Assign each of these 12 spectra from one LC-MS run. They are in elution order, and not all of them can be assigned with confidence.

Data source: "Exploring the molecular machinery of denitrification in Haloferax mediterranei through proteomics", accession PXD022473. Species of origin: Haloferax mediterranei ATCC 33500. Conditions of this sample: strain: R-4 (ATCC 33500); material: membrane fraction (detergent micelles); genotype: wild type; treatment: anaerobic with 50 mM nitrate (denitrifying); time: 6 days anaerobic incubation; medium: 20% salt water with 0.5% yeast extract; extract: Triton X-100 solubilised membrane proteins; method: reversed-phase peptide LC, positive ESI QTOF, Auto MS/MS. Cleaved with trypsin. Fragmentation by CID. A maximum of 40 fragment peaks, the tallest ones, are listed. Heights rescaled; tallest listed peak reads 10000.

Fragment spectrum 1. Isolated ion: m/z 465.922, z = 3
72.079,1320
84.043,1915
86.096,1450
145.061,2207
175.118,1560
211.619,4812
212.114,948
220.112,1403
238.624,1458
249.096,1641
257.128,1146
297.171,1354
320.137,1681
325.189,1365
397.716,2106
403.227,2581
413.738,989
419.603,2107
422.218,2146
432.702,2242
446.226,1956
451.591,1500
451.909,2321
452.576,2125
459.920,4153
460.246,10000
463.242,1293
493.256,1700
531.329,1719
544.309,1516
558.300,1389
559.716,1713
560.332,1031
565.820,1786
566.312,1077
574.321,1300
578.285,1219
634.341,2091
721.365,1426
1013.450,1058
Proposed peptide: RQHAVETK(+43.01)LDR (probable, 90%)
Matched intensity: 45%; Residues the ladder does not order: R1-H3, V5-E6, L9-D10
Peak assignments:
175.118: y1+
403.227: y3+
574.321: y4+
422.218: b3+
211.619: b3++
493.256: b4+
721.365: b6+
238.624: b4-NH3++
459.920: precursor-H2O+++
460.246: precursor-NH3+++
72.079: imm V
84.043: imm E-H2O
86.096: imm L/I

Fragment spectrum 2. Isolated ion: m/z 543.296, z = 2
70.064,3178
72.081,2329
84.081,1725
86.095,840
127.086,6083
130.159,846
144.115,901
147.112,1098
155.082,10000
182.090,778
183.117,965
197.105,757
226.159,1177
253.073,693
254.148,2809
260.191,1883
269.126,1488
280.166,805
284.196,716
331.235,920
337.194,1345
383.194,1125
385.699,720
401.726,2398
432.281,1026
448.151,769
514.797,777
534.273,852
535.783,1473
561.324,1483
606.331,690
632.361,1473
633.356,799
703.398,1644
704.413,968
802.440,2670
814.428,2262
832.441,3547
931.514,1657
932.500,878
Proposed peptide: GPVT(+27.99)AAETAIK (probable, 90%)
Matched intensity: 65%; Residues the ladder does not order: G1-P2, A9-I10
Peak assignments:
147.112: y1+
331.235: y3+
432.281: y4+
561.324: y5+
632.361: y6+
703.398: y7+
832.441: y8+
931.514: y9+
155.082: b2+
254.148: b3+
383.194: b4+
814.428: y8-H2O+
127.086: a2+
226.159: a3+
70.064: imm P
72.081: imm V
84.081: imm K-NH3
86.095: imm L/I

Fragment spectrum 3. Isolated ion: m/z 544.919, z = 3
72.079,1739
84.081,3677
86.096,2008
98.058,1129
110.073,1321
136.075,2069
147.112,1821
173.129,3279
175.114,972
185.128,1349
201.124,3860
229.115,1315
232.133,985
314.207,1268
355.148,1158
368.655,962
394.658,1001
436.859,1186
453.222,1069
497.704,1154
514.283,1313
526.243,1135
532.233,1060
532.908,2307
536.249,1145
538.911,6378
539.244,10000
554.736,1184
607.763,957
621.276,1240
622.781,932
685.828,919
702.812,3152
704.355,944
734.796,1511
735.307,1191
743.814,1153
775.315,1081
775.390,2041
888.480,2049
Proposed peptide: none found

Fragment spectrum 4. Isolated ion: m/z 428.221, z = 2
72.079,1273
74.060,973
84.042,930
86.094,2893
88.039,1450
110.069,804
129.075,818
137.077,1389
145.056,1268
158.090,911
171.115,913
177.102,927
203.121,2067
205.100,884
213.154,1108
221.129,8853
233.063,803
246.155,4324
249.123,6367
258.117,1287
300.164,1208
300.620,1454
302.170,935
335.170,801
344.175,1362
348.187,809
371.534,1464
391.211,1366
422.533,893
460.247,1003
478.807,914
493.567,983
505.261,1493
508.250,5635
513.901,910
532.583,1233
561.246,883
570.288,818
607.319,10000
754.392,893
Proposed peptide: TFVFDAR (probable, 90%)
Matched intensity: 55%; Residues the ladder does not order: F4-D5, A6-R7
Peak assignments:
246.155: y2+
508.250: y4+
607.319: y5+
754.392: y6+
249.123: b2+
348.187: b3+
158.090: y1-NH3+
74.060: a1+
221.129: a2+
72.079: imm V
88.039: imm D

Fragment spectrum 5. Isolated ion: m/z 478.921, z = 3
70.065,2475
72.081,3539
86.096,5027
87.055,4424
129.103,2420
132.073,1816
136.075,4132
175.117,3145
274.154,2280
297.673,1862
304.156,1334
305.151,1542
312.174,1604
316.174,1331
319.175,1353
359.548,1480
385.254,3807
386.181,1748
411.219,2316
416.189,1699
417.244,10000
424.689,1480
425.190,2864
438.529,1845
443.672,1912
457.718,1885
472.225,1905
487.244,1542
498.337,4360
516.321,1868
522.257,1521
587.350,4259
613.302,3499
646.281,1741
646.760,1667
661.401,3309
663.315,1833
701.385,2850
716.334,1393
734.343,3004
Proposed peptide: K(+43.01)FGESAANAVLER (likely, 70%); or (+43.01)-KFGESAANAVLER (unlikely, 10%)
Peak assignments, assuming the first:
175.117: y1+
304.156: y2+
417.244: y3+
516.321: y4+
587.350: y5+
701.385: y6+
319.175: b2+
663.315: b6+
734.343: b7+
646.281: b6-NH3+
716.334: b7-H2O+
416.189: b8-NH3++
72.081: imm V
86.096: imm L/I
87.055: imm N

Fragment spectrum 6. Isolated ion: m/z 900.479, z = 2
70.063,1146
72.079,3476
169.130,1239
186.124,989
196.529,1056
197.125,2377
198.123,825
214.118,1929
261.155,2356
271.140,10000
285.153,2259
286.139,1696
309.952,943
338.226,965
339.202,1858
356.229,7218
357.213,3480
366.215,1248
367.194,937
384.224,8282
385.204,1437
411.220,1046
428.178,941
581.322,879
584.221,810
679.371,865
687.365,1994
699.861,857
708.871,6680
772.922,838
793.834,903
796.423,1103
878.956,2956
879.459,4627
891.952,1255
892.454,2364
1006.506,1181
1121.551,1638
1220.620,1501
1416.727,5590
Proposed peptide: VNGIPVVDGTK(+43.01)ESSLNK (unlikely, 35%)
Peak assignments:
261.155: y2+
1006.506: y9+
1121.551: y10+
1220.620: y11+
1416.727: y13+
708.871: y13++
214.118: b2+
271.140: b3+
384.224: b4+
356.229: y3-H2O+
357.213: y3-NH3+
699.861: y13-H2O++
366.215: b4-H2O+
367.194: b4-NH3+
186.124: a2+
891.952: precursor-NH3++
285.153: internal-NGI
70.063: imm P
72.079: imm V
892.454: precursor-NH3++ 13C

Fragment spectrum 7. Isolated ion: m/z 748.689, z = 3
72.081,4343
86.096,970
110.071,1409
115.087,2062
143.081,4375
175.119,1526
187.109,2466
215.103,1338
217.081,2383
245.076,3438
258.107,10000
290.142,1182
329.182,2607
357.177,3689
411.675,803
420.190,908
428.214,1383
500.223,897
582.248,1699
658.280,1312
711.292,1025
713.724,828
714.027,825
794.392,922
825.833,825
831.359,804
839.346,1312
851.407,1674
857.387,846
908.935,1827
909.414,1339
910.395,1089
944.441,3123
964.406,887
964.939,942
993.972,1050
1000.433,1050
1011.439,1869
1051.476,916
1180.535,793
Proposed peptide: AADVADN(+0.98)GVLHYEGEPLTSER (possible, 55%)
Peak assignments:
175.119: y1+
1180.535: y10+
851.407: y15++
908.935: y16++
944.441: y17++
993.972: y18++
1051.476: y19++
143.081: b2+
258.107: b3+
357.177: b4+
428.214: b5+
658.280: b7+
909.414: b10-H2O+
115.087: a2+
329.182: a4+
187.109: internal-DV-CO
215.103: internal-DV
217.081: internal-SE
72.081: imm V
86.096: imm L/I
110.071: imm H

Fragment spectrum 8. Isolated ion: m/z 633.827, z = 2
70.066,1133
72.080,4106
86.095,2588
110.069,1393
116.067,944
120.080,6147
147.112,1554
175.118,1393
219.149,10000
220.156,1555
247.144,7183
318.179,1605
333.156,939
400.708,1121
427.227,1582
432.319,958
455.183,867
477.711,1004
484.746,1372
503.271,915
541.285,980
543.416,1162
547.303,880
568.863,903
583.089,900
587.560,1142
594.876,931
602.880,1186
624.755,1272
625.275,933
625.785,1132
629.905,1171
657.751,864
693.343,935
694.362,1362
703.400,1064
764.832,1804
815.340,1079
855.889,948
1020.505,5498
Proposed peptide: FVADMSVEQLK (unlikely, 35%)
Peak assignments:
147.112: y1+
703.400: y6+
1020.505: y9+
247.144: b2+
318.179: b3+
219.149: a2+
72.080: imm V
86.095: imm L/I
120.080: imm F

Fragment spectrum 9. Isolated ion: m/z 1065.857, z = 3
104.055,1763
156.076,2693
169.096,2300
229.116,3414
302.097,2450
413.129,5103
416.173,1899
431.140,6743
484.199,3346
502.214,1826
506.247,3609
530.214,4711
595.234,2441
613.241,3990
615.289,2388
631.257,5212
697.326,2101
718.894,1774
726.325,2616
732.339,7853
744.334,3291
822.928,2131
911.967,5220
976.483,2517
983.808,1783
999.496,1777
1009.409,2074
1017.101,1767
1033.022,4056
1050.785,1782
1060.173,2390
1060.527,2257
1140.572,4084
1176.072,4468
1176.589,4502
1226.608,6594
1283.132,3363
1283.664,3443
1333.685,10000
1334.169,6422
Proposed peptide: EGDEVTLTATNIEGSQDIVHGLAIPEHNVH (probable, 90%)
Matched intensity: 65%; Residues the ladder does not order: E1-D3, T8-N11, G14-A23, P25-E26, H27-V29
Peak assignments:
156.076: y1+
506.247: y4+
732.339: y6+
911.967: y17++
976.483: y18++
1033.022: y19++
1226.608: y23++
1283.132: y24++
1333.685: y25++
302.097: b3+
431.140: b4+
530.214: b5+
631.257: b6+
744.334: b7+
1176.072: b23++
413.129: b4-H2O+
613.241: b6-H2O+
726.325: b7-H2O+
502.214: a5+
1060.173: precursor-NH3+++
229.116: internal-EV

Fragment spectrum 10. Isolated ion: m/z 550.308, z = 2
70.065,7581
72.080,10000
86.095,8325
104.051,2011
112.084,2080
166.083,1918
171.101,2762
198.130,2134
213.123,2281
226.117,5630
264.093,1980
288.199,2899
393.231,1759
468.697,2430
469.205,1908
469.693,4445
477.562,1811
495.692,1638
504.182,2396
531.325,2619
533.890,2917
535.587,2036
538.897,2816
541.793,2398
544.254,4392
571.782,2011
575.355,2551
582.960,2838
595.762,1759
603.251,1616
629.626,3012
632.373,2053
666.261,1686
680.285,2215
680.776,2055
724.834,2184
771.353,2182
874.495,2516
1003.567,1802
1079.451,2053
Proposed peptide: PQELTSLVGR (unlikely, 35%)
Peak assignments:
531.325: y5+
632.373: y6+
874.495: y8+
226.117: b2+
541.793: precursor-NH3++
70.065: imm P
72.080: imm V
86.095: imm L/I

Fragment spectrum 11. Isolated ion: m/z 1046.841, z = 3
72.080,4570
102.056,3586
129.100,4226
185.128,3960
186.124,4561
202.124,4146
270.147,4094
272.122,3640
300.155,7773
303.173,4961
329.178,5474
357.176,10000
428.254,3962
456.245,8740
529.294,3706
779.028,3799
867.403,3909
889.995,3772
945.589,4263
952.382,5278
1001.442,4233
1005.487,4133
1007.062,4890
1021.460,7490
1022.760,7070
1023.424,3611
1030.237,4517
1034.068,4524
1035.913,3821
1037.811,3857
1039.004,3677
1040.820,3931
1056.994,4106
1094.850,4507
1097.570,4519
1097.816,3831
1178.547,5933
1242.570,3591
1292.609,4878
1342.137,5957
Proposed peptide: DLAGVTVEELANELGAELATDAPTDAFVER and a sodium ion in place of a proton (+21.982 Da), position not fixed by the fragments (possible, 40%)
Peak assignments:
1292.609: y12+
1342.137: y25++
300.155: b3+
357.176: b4+
456.245: b5+
72.080: imm V
102.056: imm E

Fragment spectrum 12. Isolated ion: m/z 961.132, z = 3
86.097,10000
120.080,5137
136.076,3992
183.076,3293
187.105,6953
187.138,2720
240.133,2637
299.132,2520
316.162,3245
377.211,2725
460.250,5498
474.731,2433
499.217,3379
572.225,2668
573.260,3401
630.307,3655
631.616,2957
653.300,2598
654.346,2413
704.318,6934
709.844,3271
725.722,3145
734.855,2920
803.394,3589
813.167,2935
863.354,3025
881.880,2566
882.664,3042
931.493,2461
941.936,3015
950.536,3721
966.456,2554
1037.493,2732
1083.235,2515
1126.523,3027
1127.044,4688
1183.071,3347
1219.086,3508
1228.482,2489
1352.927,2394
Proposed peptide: EAGSTAIQELAFTLADGFAYVEDAVDR with a sodium ion in place of a proton (+21.982 Da) (unlocalised) (possible, 40%)
Peak assignments:
460.250: y4+
704.318: y6+
803.394: y7+
966.456: y8+
1037.493: y9+
1126.523: y20++
1183.071: y21++
630.307: b7+
474.731: y8-H2O++
183.076: b2-H2O+
499.217: b6-H2O+
86.097: imm L/I
120.080: imm F
136.076: imm Y